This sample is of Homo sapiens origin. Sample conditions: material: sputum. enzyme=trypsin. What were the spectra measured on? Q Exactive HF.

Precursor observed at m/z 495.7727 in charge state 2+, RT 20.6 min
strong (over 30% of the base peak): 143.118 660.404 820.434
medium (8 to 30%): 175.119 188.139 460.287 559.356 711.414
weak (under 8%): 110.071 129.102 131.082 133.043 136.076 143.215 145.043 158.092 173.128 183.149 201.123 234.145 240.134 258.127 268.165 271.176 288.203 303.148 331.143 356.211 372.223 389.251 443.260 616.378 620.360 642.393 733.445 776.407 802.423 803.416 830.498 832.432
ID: (+57.02)-LC(+57.02)TVATLR
Reliability: 85%
Modifications: carbamidomethylation on the N-terminus and carbamidomethylation on C2
Elemental formula: C41H75N13O13S
Precursor error: -2.0 ppm
Explained intensity: 78%
Protein: Albumin (ALB, P02768)
Protein's organism: Homo sapiens
Neutral mass: 989.531 Da
Order not shown by the fragments: none
Assigned peaks: 175.119 y1; 288.203 y2; 389.251 y3; 460.287 y4; 559.356 y5; 660.404 y6; 820.434 y7; 331.143 b2; 158.092 y1-NH3; 271.176 y2-NH3; 372.223 y3-NH3; 443.260 y4-NH3; 642.393 y6-H2O; 802.423 y7-H2O; 143.118 a1; 303.148 a2; 173.128 internal-TV-CO; 201.123 internal-TV; 133.043 imm. C(cam)